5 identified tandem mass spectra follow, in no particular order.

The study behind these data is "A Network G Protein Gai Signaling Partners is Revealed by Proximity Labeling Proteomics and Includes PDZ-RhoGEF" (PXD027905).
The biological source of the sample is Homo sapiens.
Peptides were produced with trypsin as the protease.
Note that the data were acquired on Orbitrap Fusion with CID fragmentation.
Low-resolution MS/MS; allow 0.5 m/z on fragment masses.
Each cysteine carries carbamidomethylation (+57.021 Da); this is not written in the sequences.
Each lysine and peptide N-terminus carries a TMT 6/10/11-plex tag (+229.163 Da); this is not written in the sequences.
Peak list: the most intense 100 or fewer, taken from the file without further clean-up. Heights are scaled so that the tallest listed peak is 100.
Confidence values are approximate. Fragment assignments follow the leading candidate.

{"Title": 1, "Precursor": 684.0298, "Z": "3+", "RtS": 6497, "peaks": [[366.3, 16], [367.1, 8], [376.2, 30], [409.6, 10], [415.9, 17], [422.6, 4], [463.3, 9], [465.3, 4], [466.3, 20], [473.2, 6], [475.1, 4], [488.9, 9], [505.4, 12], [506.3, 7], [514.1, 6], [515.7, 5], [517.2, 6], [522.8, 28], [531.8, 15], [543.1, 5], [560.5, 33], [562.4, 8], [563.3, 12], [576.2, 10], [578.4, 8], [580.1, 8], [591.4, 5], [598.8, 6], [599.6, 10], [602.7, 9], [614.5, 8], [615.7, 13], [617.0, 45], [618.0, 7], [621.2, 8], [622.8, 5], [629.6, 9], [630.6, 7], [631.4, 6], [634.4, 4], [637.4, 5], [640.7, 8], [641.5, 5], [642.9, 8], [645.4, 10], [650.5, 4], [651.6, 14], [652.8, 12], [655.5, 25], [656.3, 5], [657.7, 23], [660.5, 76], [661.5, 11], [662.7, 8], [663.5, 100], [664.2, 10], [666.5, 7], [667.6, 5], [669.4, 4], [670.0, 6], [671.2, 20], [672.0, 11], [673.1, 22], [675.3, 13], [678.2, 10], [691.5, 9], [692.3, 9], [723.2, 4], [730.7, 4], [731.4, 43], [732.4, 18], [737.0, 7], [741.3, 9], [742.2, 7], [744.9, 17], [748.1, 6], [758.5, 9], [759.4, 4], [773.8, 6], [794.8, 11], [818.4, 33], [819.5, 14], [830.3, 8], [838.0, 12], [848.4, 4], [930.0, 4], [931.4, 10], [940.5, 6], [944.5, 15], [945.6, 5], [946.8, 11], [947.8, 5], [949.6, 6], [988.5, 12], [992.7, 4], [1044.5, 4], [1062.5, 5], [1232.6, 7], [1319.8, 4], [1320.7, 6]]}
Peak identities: 660.5 = b10++, 617.0 = b9++, 731.4 = y4, 818.4 = y5, 560.5 = b8++, 376.2 = y1, 522.8 = b7-H2O++, 732.4 = y4 isotope, 366.3 = y4++, 531.8 = b7++, 819.5 = y5 isotope, 651.6 = b10-H2O++, 505.4 = y2, 838.0 = b13++, 988.5 = y7, 678.2 = p-H2O+++, 931.4 = b6-H2O or y6, 1232.6 = b9, 1062.5 = b7, 1044.5 = b7-H2O, 848.4 = b5, 634.4 = y3
Match: ACVCQTLGISPEEK (99%)
From protein: Structural maintenance of chromosomes flexible hinge domain-containing protein 1 (SMCHD1, A6NHR9)
Position in protein: 58-71
Precursor neutral mass: 2049.068 Da

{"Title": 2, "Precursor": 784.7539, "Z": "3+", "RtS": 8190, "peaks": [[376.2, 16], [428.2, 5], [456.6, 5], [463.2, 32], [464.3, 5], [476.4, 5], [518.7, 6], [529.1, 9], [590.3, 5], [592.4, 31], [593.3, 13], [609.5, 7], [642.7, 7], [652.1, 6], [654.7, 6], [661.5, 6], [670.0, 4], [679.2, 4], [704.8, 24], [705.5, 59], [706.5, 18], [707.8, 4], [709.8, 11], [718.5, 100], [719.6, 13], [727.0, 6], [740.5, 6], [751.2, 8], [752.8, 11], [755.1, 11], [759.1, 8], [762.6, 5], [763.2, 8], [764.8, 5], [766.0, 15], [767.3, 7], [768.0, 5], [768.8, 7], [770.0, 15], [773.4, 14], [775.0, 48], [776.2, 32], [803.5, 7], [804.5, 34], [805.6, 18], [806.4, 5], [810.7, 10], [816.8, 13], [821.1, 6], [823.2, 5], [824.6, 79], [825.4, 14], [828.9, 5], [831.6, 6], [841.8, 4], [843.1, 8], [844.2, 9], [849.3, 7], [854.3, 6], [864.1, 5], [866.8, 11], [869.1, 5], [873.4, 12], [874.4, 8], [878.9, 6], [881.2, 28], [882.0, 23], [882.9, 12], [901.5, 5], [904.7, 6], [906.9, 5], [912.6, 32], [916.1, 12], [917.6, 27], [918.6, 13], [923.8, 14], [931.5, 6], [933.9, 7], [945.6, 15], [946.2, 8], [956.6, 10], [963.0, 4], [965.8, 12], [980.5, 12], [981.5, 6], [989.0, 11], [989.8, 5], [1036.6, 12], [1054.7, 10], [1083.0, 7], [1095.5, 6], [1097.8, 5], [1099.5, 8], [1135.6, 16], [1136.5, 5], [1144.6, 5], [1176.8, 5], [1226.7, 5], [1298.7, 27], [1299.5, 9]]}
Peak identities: 718.5 = b11++, 824.6 = b13++, 705.5 = y4, 775.0 = b12++, 804.5 = y5, 463.2 = y2, 912.6 = y14++, 592.4 = y3, 881.2 = b14++, 917.6 = y6, 1298.7 = b10, 805.6 = y5 isotope, 706.5 = y4 isotope, 376.2 = y1, 1135.6 = b9, 945.6 = b15++, 766.0 = b12-H2O++, 593.3 = y3 isotope, 918.6 = y6 isotope, 1036.6 = b8, 873.4 = b7, 989.0 = b16++, 1054.7 = y7, 874.4 = b7 isotope, 609.5 = y8++, 740.5 = y10++, 464.3 = y2 isotope, 1136.5 = b9 isotope
Match: SPDGASEYVYHLVIESK (99%)
From protein: Receptor-type tyrosine-protein phosphatase eta (PTPRJ, Q12913)
Position in protein: 562-578
Precursor neutral mass: 2351.240 Da

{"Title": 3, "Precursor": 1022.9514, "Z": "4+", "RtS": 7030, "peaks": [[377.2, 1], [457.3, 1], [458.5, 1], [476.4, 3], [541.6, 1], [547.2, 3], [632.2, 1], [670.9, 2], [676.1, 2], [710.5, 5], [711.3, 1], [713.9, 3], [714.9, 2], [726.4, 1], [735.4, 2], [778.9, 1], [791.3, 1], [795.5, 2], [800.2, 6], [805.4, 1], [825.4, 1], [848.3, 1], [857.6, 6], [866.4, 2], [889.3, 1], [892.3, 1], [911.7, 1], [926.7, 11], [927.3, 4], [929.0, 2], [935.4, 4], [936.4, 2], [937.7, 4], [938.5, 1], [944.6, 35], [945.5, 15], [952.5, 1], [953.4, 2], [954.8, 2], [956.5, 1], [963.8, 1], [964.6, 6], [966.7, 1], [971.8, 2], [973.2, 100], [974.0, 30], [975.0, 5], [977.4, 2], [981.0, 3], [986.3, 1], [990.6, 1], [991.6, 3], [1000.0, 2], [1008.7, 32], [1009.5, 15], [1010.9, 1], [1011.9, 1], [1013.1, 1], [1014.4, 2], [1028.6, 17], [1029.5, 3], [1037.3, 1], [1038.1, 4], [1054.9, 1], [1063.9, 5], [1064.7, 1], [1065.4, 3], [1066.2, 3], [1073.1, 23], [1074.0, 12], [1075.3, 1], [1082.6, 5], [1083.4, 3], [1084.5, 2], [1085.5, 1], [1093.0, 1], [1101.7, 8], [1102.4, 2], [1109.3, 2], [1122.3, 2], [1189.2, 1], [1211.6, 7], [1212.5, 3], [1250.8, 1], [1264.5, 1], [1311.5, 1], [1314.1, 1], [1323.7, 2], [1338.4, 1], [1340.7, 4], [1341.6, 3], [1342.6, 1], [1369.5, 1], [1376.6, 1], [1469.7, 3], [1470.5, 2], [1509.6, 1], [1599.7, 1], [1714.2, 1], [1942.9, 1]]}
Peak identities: 973.2 = y20++, 944.6 = y19++, 1008.7 = y21++, 1073.1 = b16++, 1028.6 = b15-H2O++, 1211.6 = b8, 1082.6 = b7, 710.5 = b4, 1340.7 = b9, 476.4 = b2, 981.0 = b14++, 1469.7 = b10, 1341.6 = b9 isotope, 713.9 = y15++, 1083.4 = b7 isotope, 1212.5 = b8 isotope, 1470.5 = b10 isotope, 735.4 = b10++, 670.9 = b9++
Match: FVAYNEEEEEEDCSLAGPNSYPGSTGAAVGAHDACR (90%)
From protein: Afadin (AFDN, P55196)
Position in protein: 1730-1765
Precursor neutral mass: 4087.776 Da

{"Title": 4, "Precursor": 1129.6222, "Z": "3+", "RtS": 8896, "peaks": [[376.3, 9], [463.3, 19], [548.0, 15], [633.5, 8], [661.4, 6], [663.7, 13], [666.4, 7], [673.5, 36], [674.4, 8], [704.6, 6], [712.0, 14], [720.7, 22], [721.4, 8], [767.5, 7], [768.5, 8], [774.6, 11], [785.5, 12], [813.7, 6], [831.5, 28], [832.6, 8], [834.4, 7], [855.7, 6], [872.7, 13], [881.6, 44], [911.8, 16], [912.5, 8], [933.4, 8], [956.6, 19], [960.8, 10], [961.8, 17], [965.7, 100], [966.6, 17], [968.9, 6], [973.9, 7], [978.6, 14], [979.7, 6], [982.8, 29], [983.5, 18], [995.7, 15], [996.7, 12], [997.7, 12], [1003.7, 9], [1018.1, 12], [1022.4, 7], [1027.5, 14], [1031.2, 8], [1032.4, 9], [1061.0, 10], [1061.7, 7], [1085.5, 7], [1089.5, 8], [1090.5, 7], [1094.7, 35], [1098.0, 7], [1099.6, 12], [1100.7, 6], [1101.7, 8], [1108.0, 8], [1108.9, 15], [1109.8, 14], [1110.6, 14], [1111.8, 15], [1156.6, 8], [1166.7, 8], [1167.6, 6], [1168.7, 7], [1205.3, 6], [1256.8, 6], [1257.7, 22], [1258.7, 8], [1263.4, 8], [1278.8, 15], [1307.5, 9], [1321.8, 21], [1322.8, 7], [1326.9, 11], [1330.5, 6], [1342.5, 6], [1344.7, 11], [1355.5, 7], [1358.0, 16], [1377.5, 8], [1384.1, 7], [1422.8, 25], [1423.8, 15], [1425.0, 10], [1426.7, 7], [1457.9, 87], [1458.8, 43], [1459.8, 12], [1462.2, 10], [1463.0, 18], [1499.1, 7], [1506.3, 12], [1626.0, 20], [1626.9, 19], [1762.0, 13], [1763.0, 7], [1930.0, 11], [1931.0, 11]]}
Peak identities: 965.7 = y16++, 1457.9 = b11, 881.6 = y14++, 1458.8 = b11 isotope, 673.5 = y4, 1094.7 = b8, 831.5 = y6, 1422.8 = y11, 1257.7 = b9, 1626.0 = b13, 956.6 = y16-H2O++, 463.3 = y2, 1626.9 = b13 isotope, 1463.0 = b25++, 983.5 = b16++, 1358.0 = b23++, 1278.8 = b21++, 1423.8 = y11 isotope, 548.0 = b8++, 995.7 = b7, 978.6 = y7, 712.0 = y11++, 1762.0 = y14, 872.7 = y14-H2O++, 1506.3 = b26++, 785.5 = b5, 996.7 = b7 isotope, 1931.0 = y16 isotope, 774.6 = y5, 1930.0 = y16, 1307.5 = b22++, 376.3 = y1, 768.5 = y12++, 1258.7 = b9 isotope, 832.6 = y6 isotope, 674.4 = y4 isotope, 1763.0 = y14 isotope, 1022.4 = y17++, 767.5 = b5-H2O, 1205.3 = b20++, 979.7 = y7 isotope
Match: IEEPSPIVYSLPAPELPEAFFGTPISK (99%)
From protein: Protein ELYS (AHCTF1, Q8WYP5)
Position in protein: 1083-1109
Precursor neutral mass: 3385.845 Da

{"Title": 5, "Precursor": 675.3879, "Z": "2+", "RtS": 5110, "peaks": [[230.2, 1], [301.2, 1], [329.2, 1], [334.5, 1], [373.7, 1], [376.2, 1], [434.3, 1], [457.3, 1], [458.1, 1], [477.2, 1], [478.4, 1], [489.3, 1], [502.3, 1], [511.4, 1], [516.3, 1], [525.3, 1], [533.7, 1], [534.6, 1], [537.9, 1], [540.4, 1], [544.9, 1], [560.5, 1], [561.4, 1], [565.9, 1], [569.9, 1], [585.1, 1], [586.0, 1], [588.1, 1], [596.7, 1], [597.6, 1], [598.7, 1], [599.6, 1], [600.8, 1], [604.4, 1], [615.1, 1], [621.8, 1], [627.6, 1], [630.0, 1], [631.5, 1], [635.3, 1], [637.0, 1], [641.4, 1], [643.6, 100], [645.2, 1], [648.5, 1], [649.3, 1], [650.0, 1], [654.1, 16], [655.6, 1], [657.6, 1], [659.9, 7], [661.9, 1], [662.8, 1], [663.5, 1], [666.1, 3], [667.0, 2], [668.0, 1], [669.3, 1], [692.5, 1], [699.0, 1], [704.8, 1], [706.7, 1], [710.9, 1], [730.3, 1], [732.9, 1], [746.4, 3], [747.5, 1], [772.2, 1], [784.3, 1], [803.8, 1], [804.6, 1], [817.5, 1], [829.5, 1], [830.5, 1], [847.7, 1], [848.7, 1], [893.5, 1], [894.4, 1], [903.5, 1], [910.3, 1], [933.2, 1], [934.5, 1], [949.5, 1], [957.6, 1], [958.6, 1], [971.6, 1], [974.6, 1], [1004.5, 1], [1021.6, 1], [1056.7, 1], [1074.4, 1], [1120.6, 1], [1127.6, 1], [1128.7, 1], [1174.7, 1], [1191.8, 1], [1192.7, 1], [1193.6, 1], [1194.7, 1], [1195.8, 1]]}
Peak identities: 746.4 = y4, 747.5 = y4 isotope
Match: VQM[Oxidation]PCLK (90%)
From protein: Protein AHNAK2 (AHNAK2, Q8IVF2)
Position in protein: 4219-4225
Precursor neutral mass: 1348.761 Da